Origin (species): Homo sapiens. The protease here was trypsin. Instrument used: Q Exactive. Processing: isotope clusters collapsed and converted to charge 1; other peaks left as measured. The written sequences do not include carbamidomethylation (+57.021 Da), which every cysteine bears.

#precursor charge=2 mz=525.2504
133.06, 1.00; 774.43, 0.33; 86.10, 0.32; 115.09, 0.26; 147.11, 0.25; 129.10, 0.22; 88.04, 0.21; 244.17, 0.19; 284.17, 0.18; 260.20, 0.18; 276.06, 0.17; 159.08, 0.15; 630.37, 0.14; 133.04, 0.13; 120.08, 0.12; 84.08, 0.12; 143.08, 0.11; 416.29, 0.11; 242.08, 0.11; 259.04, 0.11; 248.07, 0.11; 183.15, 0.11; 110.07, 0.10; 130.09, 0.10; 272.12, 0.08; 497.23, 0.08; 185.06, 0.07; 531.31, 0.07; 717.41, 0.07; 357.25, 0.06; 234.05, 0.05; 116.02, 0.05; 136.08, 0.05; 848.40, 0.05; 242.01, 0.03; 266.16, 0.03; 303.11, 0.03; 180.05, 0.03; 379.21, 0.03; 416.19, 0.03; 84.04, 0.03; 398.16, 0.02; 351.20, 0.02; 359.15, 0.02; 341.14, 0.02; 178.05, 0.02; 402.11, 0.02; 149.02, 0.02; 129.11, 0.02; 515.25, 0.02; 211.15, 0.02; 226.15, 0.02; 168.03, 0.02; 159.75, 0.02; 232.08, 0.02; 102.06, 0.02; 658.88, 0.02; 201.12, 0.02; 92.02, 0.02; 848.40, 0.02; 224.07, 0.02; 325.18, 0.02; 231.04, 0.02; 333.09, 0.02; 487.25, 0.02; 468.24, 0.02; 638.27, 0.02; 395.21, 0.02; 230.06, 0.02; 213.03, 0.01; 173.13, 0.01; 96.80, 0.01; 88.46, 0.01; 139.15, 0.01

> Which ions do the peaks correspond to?
147.11 (y1), 260.20 (y2), 416.29 (y4), 531.31 (y5), 266.16 (y5²⁺), 630.37 (y6), 717.41 (y7), 774.43 (y8), 276.06 (b2), 333.09 (b3), 129.10 (y1-H2O), 130.09 (y1-NH3), 379.21 (y8-NH3²⁺), 402.11 (b4-H2O), 88.04 (a1), 248.07 (a2), 272.12 (internal VDG), 359.15 (internal GSVD), 84.08 (imm. K-NH3), 86.10 (imm. L/I), 133.04 (imm. C(cam))

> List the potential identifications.
1) DCGSVDGVIK (prob. 99%)

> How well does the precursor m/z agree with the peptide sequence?
The calculated m/z is 525.2502, so the error is +0.3 ppm.

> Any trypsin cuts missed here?
None were missed.

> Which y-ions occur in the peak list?
y1, y2, y4, y5, y6, y7 and y8.

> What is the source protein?
NPC intracellular cholesterol transporter 2 (NPC2, P61916), residues 26 to 35.